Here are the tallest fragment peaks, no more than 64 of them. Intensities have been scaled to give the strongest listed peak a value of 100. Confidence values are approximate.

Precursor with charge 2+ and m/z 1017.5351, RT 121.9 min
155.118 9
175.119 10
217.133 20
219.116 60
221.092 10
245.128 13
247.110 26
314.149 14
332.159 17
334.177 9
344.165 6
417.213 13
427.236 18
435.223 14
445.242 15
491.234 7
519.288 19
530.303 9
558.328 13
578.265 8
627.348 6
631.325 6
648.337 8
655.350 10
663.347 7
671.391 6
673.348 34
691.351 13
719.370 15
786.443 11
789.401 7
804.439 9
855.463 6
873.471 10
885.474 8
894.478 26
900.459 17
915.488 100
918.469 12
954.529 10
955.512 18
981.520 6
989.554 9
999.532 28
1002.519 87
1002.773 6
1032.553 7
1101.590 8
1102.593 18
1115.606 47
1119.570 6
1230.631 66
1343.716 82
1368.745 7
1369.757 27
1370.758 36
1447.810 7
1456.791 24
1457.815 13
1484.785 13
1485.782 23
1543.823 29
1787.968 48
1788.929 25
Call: M[Oxidation]VPFSILDLSPVAEGSSIR (prob. 75%); else M[Oxidation]VPFSILDLSPVAEGSTVR (prob. 15%)
Measured neutral mass: 2033.056 Da
Peak labels for the first candidate: 175.12 = y1, 519.29 = y5, 648.34 = y6, 719.37 = y7, 915.49 = y9, 1002.52 = y10, 1115.61 = y11, 1230.63 = y12, 1343.72 = y13, 1456.79 = y14, 1543.82 = y15, 1787.97 = y17, 894.48 = y17²⁺, 247.11 = b2, 344.17 = b3, 491.23 = b4, 578.27 = b5, 691.35 = b6, 804.44 = b7, 1032.55 = b9, 1119.57 = b10, 445.24 = y4-NH3, 663.35 = y13-H2O²⁺, 885.47 = y17-H2O²⁺, 427.24 = b4-CH4SO, 627.35 = b6-CH4SO, 673.35 = b6-H2O, 855.46 = b8-CH4SO, 1368.75 = b13-H2O, 219.12 = a2, 217.13 = int PF-CO, 245.13 = int PF, 314.15 = int PFS-H2O, 332.16 = int PFS, 558.33 = int PFSIL

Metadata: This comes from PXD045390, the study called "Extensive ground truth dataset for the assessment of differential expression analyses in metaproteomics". The proteins underwent trypsin digestion. Fragmentation was carried out by HCD, with Orbitrap Exploris 480 as the instrument.